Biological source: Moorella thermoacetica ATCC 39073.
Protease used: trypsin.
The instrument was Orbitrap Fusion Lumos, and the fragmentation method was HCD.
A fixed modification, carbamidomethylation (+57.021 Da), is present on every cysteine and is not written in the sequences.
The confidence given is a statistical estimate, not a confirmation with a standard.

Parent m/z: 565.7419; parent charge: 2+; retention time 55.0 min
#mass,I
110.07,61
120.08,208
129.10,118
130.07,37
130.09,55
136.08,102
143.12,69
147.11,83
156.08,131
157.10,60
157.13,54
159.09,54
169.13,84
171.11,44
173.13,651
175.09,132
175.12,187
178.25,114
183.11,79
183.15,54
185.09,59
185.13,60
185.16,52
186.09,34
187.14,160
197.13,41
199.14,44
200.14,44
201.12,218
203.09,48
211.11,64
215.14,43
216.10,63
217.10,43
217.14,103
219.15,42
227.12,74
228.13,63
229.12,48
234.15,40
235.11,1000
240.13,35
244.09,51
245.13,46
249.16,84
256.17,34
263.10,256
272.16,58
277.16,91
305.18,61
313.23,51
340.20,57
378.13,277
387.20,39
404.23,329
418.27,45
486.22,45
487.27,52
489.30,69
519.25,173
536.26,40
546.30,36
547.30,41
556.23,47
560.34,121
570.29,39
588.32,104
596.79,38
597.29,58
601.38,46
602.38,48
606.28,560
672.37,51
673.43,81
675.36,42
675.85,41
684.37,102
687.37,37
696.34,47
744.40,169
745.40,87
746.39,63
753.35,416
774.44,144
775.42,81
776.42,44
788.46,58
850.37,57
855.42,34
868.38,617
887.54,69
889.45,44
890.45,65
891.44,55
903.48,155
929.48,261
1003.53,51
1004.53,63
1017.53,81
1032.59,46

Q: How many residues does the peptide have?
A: 10 residues in total.

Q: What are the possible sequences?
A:
- DFDFSDGTAR (0.99)

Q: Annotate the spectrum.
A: 175.12 [y1]; 404.23 [y4]; 519.25 [y5]; 606.28 [y6]; 753.35 [y7]; 868.38 [y8]; 263.10 [b2]; 378.13 [b3]; 387.20 [y4-NH3]; 850.37 [y8-H2O]; 235.11 [a2]; 120.08 [imm. F]

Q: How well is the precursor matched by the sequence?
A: A theoretical m/z of 565.7411 puts the error at +1.4 ppm.

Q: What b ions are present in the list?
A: b2 and b3.

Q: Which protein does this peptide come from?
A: SLH domain-containing protein (Moth_2341, Q2RG12), residues 249 to 258.